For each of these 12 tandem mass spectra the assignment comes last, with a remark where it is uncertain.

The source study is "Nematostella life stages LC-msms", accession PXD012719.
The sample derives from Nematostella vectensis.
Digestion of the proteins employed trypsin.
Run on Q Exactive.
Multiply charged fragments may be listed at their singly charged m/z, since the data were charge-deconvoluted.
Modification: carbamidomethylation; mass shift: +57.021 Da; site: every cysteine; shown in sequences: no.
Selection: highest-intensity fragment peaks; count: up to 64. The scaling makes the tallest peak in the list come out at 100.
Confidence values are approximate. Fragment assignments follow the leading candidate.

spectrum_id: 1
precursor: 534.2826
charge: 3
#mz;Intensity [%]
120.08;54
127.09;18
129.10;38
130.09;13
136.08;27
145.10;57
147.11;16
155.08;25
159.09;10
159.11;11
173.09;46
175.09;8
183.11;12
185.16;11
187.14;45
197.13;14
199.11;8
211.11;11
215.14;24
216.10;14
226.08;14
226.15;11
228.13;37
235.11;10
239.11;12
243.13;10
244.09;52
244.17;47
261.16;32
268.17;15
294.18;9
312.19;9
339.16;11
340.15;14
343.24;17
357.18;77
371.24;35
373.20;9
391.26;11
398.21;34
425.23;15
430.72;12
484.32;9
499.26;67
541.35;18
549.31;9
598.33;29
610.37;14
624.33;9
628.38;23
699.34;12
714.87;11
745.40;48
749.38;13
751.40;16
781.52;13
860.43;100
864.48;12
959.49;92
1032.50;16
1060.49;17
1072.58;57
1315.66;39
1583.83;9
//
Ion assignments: 120.08 is imm. F; 129.10 is y1-H2O; 130.09 is y1-NH3; 145.10 is a2; 147.11 is y1; 155.08 is b2-H2O; 173.09 is b2; 187.14 is int TL-CO; 197.13 is int TL-H2O; 215.14 is int TL; 216.10 is int NE-CO; 226.08 is int NE-H2O; 228.13 is int LN; 239.11 is int TH; 243.13 is int EL; 244.09 is int NE; 261.16 is y2; 268.17 is b3-H2O; 339.16 is int LNE-H2O; 357.18 is int LNE; 373.20 is y6 2+; 398.21 is y3; 430.72 is y7 2+; 499.26 is y4; 598.33 is y5; 624.33 is b6-H2O; 714.87 is y12 2+; 745.40 is y6; 860.43 is y7; 959.49 is y8; 1072.58 is y9; 1315.66 is y11
Interpretation: ATLNELVDFVTHNK
Match probability: 99%
Modified residues: none
Residues the ladder does not order: A1-T2, N4-E5

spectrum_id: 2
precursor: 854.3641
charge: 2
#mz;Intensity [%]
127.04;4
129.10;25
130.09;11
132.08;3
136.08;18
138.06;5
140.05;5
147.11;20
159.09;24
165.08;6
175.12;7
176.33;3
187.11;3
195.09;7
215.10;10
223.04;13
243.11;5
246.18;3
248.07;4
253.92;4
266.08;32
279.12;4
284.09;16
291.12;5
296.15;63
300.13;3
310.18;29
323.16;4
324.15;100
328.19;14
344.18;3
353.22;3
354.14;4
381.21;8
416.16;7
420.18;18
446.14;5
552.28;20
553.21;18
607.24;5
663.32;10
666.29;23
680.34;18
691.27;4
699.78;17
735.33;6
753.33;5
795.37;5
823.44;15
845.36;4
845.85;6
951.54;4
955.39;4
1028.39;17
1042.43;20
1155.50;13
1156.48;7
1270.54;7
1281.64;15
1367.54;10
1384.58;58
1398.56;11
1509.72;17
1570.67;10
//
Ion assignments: 129.10 is y1-H2O; 130.09 is y1-NH3; 136.08 is imm. Y; 147.11 is y1; 159.09 is imm. W; 243.11 is int GNA; 248.07 is int SC; 296.15 is a2; 310.18 is y2; 324.15 is b2; 381.21 is y3; 416.16 is int WND; 420.18 is b3-H2O; 552.28 is y5; 553.21 is b4; 607.24 is b10 2+; 666.29 is b5; 680.34 is y6; 691.27 is b12-NH3 2+; 699.78 is b12 2+; 735.33 is b6-H2O; 753.33 is b6; 795.37 is y7; 845.36 is p-H2O 2+; 845.85 is p-NH3 2+; 955.39 is y8; 1028.39 is b8; 1042.43 is y9; 1155.50 is y10; 1270.54 is y11; 1384.58 is y12; 1398.56 is b12; 1570.67 is y13
Interpretation: HWNDLSCDQGNAYK
Match probability: 99%
Modified residues: only the fixed ones
Protein match: C-type lectin domain-containing protein (NEMVEDRAFT_v1g87968, A7RNP3)
Residues the ladder does not order: none

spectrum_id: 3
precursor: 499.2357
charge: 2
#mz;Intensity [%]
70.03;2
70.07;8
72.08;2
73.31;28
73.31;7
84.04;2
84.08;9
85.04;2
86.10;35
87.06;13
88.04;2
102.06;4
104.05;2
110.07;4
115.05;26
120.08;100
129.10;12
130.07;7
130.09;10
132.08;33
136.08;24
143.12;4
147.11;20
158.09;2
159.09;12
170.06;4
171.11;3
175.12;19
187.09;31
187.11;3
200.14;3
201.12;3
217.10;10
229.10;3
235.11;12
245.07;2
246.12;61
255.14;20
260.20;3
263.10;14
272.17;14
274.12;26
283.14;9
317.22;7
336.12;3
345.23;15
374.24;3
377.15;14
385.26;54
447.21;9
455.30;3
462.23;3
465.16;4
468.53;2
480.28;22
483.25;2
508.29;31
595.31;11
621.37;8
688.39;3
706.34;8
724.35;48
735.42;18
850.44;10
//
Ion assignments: 84.04 is imm. E-H2O; 84.08 is imm. K-NH3; 86.10 is imm. L/I; 88.04 is imm. D; 102.06 is imm. E; 129.10 is y1-H2O; 130.09 is y1-NH3; 136.08 is imm. Y; 147.11 is y1; 159.09 is imm. W; 246.12 is a2; 260.20 is y2; 274.12 is b2; 317.22 is y3; 336.12 is int DYG; 447.21 is y7-NH3 2+; 465.16 is int EDYG; 480.28 is y4; 595.31 is y5; 706.34 is y6-H2O; 724.35 is y6
Interpretation: SWEDYGIK
Match probability: 99%
Modified residues: none
Protein match: DUF3456 domain-containing protein (NEMVEDRAFT_v1g240423, A7RSQ2)
Residues the ladder does not order: S1-W2

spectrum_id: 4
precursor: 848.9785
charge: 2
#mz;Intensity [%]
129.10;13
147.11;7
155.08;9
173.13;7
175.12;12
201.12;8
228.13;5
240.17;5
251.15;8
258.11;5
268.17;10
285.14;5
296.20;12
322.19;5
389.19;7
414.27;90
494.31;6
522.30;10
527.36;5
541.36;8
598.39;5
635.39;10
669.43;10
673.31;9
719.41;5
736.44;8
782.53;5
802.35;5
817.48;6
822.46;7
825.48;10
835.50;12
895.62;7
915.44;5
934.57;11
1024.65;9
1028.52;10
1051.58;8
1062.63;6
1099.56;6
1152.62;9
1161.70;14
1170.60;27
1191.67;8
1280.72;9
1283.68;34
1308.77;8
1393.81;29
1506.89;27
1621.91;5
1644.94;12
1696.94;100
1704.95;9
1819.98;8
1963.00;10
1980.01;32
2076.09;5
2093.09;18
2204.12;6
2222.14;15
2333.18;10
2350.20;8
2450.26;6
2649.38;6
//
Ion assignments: 129.10 is y1-H2O; 147.11 is y1; 268.17 is int IPG; 389.19 is b3; 414.27 is y4; 527.36 is y5; 598.39 is y6; 669.43 is y7; 673.31 is b5; 719.41 is y13 2+; 802.35 is b6; 915.44 is b7; 1028.52 is b8; 1099.56 is b9; 1161.70 is y11; 1170.60 is b10; 1283.68 is b11; 1308.77 is y12; 1696.94 is p
Interpretation: MKEFHELIAAIPGIK
Match probability: 99%
Modified residues: none
Protein match: Glutathione transferase (NEMVEDRAFT_v1g113255, A7SCI4)
Residues the ladder does not order: M1-K2, P12-I14

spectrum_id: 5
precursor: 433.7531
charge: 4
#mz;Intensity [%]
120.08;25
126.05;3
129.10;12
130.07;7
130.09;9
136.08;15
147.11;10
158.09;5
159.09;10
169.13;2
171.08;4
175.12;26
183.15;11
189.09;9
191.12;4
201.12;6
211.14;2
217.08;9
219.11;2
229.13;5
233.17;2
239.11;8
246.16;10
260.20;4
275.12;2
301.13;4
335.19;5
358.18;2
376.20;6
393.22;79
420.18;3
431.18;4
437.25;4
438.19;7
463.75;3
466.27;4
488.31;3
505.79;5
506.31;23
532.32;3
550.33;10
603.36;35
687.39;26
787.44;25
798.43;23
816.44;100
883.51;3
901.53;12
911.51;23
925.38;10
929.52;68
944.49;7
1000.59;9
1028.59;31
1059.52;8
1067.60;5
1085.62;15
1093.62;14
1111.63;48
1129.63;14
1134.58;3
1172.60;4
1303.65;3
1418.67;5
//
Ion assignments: 120.08 is imm. F; 158.09 is y1-NH3; 175.12 is y1; 183.15 is int PI-CO; 191.12 is int FA-CO; 201.12 is int TV; 211.14 is int PI; 219.11 is int FA; 229.13 is y2-NH3; 239.11 is b2; 246.16 is y2; 335.19 is b6-H2O 2+; 376.20 is y3-NH3; 393.22 is y3; 437.25 is b4; 505.79 is b9-H2O 2+; 506.31 is y4; 550.33 is b5; 603.36 is y5; 687.39 is b6; 798.43 is b7-H2O; 816.44 is b7; 901.53 is a8; 911.51 is b8-H2O; 929.52 is b8; 1000.59 is a9; 1028.59 is b9; 1111.63 is b10-H2O; 1129.63 is b10
Interpretation: HTVVLHELVTPIFAR
Match probability: 99%
Modified residues: none
Protein match: Uncharacterized protein (NEMVEDRAFT_v1g247592, A7SV43)
Residues the ladder does not order: H1-T2

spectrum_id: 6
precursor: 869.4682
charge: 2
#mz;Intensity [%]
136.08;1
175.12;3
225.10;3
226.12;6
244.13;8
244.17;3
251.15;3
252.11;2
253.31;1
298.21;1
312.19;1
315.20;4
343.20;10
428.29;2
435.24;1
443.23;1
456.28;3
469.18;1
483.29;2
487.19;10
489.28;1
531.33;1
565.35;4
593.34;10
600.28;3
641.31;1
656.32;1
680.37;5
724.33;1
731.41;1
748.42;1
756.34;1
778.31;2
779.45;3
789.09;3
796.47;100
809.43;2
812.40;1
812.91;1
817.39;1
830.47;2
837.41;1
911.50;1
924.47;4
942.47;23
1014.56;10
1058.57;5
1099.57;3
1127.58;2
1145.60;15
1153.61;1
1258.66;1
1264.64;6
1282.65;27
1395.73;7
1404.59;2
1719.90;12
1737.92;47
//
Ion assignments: 175.12 is y1; 225.10 is int HS; 226.12 is b3-H2O; 244.13 is b3; 251.15 is int LH; 312.19 is int PIT; 315.20 is a4; 343.20 is b4; 428.29 is a5; 456.28 is b5; 487.19 is int HSFD; 489.28 is y4; 565.35 is a6; 593.34 is b6; 680.37 is b7; 779.45 is y7-NH3; 796.47 is y7; 809.43 is b8-H2O; 911.50 is y8; 942.47 is b9; 1058.57 is y9; 1127.58 is y10-H2O; 1145.60 is y10; 1264.64 is y11-H2O; 1282.65 is y11; 1395.73 is y12; 1737.92 is p
Interpretation: GSVVLHSFDPPITNVR
Match probability: 99%
Modified residues: none
Residues the ladder does not order: G1-V3, P10-I12, T13-V15

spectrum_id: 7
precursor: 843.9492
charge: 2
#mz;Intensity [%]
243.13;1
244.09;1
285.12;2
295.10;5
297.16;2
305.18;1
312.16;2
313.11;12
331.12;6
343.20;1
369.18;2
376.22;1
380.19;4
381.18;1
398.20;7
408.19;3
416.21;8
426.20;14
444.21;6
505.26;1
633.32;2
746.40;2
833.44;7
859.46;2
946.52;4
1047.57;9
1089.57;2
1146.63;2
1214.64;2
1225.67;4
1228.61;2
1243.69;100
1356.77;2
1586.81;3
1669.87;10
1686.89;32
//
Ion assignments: 244.09 is b3; 305.18 is y3; 313.11 is b4-H2O; 331.12 is b4; 376.22 is y4; 416.21 is a5; 426.20 is b5-H2O; 444.21 is b5; 505.26 is y5; 633.32 is y6; 746.40 is y7; 833.44 is y8; 946.52 is y9; 1047.57 is y10; 1146.63 is y11; 1225.67 is y12-H2O; 1243.69 is y12; 1356.77 is y13; 1686.89 is p
Interpretation: EGGSIPVTLSLQEATGK
Match probability: 99%
Modified residues: none
Protein match: Peptidase M20 dimerisation domain-containing protein (NEMVEDRAFT_v1g183701, A7RZC0)
Residues the ladder does not order: E1-G3, T15-K17

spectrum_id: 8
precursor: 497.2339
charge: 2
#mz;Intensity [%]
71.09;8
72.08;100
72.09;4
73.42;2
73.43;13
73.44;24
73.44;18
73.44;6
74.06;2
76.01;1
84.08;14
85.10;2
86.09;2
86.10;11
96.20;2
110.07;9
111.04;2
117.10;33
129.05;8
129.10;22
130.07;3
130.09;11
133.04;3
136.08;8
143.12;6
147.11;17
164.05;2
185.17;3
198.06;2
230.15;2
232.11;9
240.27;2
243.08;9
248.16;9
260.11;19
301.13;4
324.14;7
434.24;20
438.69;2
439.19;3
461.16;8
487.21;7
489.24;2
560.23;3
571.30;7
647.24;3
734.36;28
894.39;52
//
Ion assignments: 72.08 is imm. V; 74.06 is imm. T; 84.08 is imm. K-NH3; 110.07 is imm. H; 129.10 is y1-H2O; 130.09 is y1-NH3; 133.04 is imm. C(cam); 136.08 is imm. Y; 147.11 is y1; 230.15 is y2-H2O; 232.11 is a2; 248.16 is y2; 260.11 is b2; 301.13 is int YH; 324.14 is int HW; 434.24 is y3; 438.69 is y6-H2O 2+; 439.19 is y6-NH3 2+; 461.16 is int CYH; 487.21 is int YHW; 560.23 is b4; 571.30 is y4; 647.24 is int CYHW; 734.36 is y5; 894.39 is y6
Interpretation: VCYHWTK
Match probability: 99%
Modified residues: only the fixed ones
Residues the ladder does not order: none

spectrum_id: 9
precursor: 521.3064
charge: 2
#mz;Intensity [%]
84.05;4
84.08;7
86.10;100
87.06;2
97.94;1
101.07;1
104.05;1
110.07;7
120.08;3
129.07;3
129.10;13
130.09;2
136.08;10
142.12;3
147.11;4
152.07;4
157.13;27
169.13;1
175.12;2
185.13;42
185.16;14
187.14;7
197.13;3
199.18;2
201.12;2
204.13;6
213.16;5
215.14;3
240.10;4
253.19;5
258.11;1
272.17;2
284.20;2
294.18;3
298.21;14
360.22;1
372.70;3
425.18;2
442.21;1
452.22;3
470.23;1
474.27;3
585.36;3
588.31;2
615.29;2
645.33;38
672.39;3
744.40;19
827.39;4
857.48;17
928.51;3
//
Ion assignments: 84.08 is imm. K-NH3; 86.10 is imm. L/I; 87.06 is imm. N; 129.10 is y1-H2O; 130.09 is y1-NH3; 147.11 is y1; 157.13 is a2; 185.13 is b2; 185.16 is int LV-CO; 204.13 is y2; 213.16 is int LV; 284.20 is int ALV; 298.21 is b3; 360.22 is y4; 372.70 is y8 2+; 474.27 is y5; 588.31 is y6; 645.33 is y7; 744.40 is y8; 857.48 is y9
Interpretation: IALVGNNGVGK
Match probability: 99%
Modified residues: none
Protein match: ATP-binding cassette sub-family F member 1 (NEMVEDRAFT_v1g172449, A7SNE4)
Residues the ladder does not order: I1-A2, G8-V9

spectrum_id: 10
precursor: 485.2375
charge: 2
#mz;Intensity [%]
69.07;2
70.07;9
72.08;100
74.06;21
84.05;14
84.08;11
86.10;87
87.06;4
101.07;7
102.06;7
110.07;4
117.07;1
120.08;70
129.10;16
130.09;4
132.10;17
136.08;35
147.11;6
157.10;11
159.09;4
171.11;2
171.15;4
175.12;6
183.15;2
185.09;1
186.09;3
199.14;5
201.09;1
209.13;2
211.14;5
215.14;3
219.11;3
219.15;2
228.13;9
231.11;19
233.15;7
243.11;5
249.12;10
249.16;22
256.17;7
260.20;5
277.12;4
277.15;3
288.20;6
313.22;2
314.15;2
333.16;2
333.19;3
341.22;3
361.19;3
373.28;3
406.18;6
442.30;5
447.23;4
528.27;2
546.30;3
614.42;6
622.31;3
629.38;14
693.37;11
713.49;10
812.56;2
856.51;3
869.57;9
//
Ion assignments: 74.06 is imm. T; 84.05 is imm. E-H2O; 86.10 is imm. L/I; 87.06 is imm. N; 101.07 is imm. Q; 102.06 is a1; 120.08 is imm. F; 132.10 is y1; 215.14 is y2-H2O; 233.15 is y2; 249.12 is a2; 277.12 is b2; 314.15 is int ANQ; 333.16 is int FAN; 406.18 is b3-H2O; 528.27 is y5-H2O; 693.37 is y6
Interpretation: EFFANQTL
Match probability: 70%
Other candidates: other (30%)

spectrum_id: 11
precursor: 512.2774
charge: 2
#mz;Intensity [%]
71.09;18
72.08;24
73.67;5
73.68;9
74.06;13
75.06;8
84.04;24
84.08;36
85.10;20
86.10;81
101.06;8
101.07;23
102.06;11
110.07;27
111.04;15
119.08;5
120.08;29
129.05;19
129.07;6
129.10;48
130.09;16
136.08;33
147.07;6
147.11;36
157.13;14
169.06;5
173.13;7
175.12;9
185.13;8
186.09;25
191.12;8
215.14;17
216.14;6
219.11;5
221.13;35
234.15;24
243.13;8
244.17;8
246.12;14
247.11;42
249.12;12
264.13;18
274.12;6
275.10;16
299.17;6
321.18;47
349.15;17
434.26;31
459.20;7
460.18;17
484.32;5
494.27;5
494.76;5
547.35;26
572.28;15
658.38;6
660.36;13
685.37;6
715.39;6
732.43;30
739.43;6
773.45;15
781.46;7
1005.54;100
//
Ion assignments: 84.04 is imm. Q-NH3; 84.08 is imm. K-NH3; 86.10 is imm. L/I; 101.07 is a1; 129.10 is y1-H2O; 130.09 is y1-NH3; 136.08 is imm. Y; 147.11 is y1; 216.14 is y2-H2O; 234.15 is y2; 264.13 is a2; 274.12 is b2-H2O; 275.10 is b2-NH3; 299.17 is int GQI; 321.18 is y3; 349.15 is b3; 434.26 is y4; 459.20 is b4-H2O; 460.18 is b4-NH3; 547.35 is y5; 658.38 is y6-NH3; 685.37 is b6-H2O; 715.39 is y7-NH3; 732.43 is y7
Interpretation: QYGQILSSK
Match probability: 99%
Modified residues: none
Protein match: RRM domain-containing protein (NEMVEDRAFT_v1g245351, A7SHQ6)
Residues the ladder does not order: Q1-Y2

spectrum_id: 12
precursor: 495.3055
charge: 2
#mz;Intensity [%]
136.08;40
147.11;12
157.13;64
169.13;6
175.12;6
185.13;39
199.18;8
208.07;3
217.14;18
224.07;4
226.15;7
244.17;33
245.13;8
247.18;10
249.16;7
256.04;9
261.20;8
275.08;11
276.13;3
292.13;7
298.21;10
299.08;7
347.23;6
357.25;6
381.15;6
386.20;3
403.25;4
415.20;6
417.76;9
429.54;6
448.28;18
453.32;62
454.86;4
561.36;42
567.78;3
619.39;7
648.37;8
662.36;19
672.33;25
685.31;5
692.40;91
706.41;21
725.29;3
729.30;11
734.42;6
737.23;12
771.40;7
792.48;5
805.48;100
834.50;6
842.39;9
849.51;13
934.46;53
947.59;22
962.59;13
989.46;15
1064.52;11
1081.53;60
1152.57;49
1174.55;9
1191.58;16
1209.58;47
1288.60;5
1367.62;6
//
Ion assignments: 147.11 is y1; 157.13 is a2; 185.13 is b2; 298.21 is b3; 347.23 is y3; 403.25 is y7 2+; 448.28 is y4; 561.36 is y5; 692.40 is y6; 805.48 is y7
Interpretation: ALIMLTSIK
Match probability: 99%
Modified residues: none
Protein match: Uncharacterized protein (NEMVEDRAFT_v1g238452, A7RI49)
Residues the ladder does not order: A1-L2, S7-I8